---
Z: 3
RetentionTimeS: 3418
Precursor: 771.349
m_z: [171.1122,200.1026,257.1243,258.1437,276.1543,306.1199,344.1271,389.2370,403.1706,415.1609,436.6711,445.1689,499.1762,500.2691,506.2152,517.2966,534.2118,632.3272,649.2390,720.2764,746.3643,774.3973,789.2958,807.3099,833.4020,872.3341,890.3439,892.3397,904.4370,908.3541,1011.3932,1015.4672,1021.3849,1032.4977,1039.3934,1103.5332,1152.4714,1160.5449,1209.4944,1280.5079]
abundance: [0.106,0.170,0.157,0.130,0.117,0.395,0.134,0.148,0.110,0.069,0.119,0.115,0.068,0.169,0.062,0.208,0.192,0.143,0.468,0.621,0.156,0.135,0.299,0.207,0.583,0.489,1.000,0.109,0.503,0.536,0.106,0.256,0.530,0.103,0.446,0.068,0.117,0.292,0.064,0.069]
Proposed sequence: [Gln->pyro-Glu]-QGHPMDASTMIGAQASNDQLEK - almost certain
PTMs: cyclisation to pyroglutamate on the N-terminus; Elemental formula: C94H150N28O36S2; Calculated monoisotopic mass: 2311.0209 Da; Share of listed intensity explained: 90%; Bond coverage: 18 of 21; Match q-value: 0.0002; Protein match: Aldehyde dehydrogenase (SAMN04488557_0394, A0A1I7MV16); Precursor neutral mass: 2311.025 Da; Order not shown by the fragments: Q1-H3, E21-K22
Peaks accounted for:
171.1122 → IG internal
200.1026 → AQ internal
257.1243 → GAQ internal
258.1437 → y2-H2O
276.1543 → y2
306.1199 → b3
344.1271 → PMD internal
389.2370 → y3
403.1706 → b4
415.1609 → PMDA internal
445.1689 → SNDQ internal
500.2691 → y4-NH3
506.2152 → a5
517.2966 → y4
534.2118 → b5
632.3272 → y5
649.2390 → b6
720.2764 → b7
746.3643 → y6
789.2958 → b8-H2O
807.3099 → b8
833.4020 → y7
890.3439 → b9-H2O
904.4370 → y8
908.3541 → b9
1011.3932 → a10
1015.4672 → y9-NH3
1021.3849 → b10-H2O
1032.4977 → y9
1039.3934 → b10
1103.5332 → y10
1152.4714 → b11
1160.5449 → y11
1209.4944 → b12

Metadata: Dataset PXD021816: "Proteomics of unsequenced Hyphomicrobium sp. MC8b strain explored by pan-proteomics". Sample source (organism): Hyphomicrobium sp. MC8b. Sample details: strain: MC8b; material: cells; medium: mineral minimal medium; time: exponential phase; genome: PRJEB40967. The proteins were cleaved with trypsin. Acquisition instrument: Q Exactive HF.